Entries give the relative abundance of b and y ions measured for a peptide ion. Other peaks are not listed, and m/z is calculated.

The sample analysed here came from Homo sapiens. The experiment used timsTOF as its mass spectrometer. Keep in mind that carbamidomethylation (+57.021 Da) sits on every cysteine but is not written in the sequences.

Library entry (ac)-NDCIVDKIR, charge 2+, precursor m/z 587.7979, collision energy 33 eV
288.203 39 y2
531.325 72 y4
545.202 59 b4
630.393 100 y5
644.271 59 b5
743.477 37 y6
887.393 24 b7
903.508 18 y7

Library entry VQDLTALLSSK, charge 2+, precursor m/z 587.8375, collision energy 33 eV
228.134 45 b2
321.177 36 y3
343.161 31 b3
434.261 45 y4
456.245 38 b4
547.345 78 y5
557.293 23 b5
618.382 71 y6
628.330 7 b6
719.430 61 y7
741.414 27 b7
832.514 28 y8
854.498 17 b8
947.541 100 y9
1075.599 14 y10

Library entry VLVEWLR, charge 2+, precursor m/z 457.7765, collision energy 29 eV
213.160 18 b2
288.203 15 y2
441.271 9 b4
474.282 21 y3
603.325 56 y4
702.393 100 y5
815.477 15 y6

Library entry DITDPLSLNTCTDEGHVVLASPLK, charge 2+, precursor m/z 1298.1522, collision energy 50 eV
515.319 26 y5
542.246 65 b5
628.403 100 y6
655.330 58 b6
1070.536 41 b10
1575.684 43 b14

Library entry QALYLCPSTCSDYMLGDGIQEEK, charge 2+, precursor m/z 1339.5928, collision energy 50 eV
476.250 59 b4
533.257 77 y4
589.334 98 b5
703.362 54 y6
749.365 76 b6
818.389 100 y7
846.418 74 b7
875.411 62 y8
988.495 46 y9
1119.535 31 y10
1644.688 41 y14

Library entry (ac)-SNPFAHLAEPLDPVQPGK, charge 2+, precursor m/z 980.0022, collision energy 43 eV
301.187 37 y3
429.246 87 y4
488.214 42 b4
528.314 60 y5
559.251 56 b5
625.367 80 y6
696.310 34 b6
740.394 36 y7
809.394 38 b7
880.431 56 b8
950.531 100 y9
1009.474 24 b9
1079.573 60 y10
1150.610 32 y11
1334.638 36 b12
1400.753 56 y13
1530.759 20 b14
1658.817 24 b15